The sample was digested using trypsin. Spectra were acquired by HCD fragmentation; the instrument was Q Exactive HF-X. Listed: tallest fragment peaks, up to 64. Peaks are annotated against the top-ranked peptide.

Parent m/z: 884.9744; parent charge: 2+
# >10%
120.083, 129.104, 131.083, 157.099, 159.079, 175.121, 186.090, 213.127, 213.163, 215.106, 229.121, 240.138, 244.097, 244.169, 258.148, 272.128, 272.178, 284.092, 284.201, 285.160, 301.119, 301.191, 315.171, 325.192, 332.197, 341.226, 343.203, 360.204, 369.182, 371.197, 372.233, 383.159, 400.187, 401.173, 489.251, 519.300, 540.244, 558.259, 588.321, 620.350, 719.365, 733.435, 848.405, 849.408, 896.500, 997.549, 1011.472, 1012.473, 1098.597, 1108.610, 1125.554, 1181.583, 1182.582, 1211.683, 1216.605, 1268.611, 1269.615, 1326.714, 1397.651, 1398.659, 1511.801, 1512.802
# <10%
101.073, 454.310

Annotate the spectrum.
101.073 imm Q; 120.083 imm F; 129.104 y1-18; 131.083 a2; 159.079 b2; 240.138 b3-18; 244.169 y2; 258.148 b3; 285.160 int. VGQ; 301.119 int. GQD; 301.191 y3; 315.171 b4; 372.233 y4; 400.187 int. VGQD; 519.300 y5; 540.244 b6-18; 558.259 b6; 620.350 y6; 733.435 y7; 896.500 y8; 997.549 y9; 1098.597 y10; 1211.683 y11; 1326.714 y12; 1511.801 y14; 1512.802 y14 isotope

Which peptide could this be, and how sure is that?
1. SAVGQDLTTYITFAGPK [confident]
Likely co-fragmented peptide: VDGVESGIYEMVENAR (2+, m/z 884.43): 175.121 y1; 215.106 b2; 272.128 b3; 360.204 y3; 371.197 b4; 489.251 y4; 588.321 y5; 719.365 y6; 848.405 y7; 1011.472 y8; 1181.583 y10; 1268.611 y11; 1397.651 y12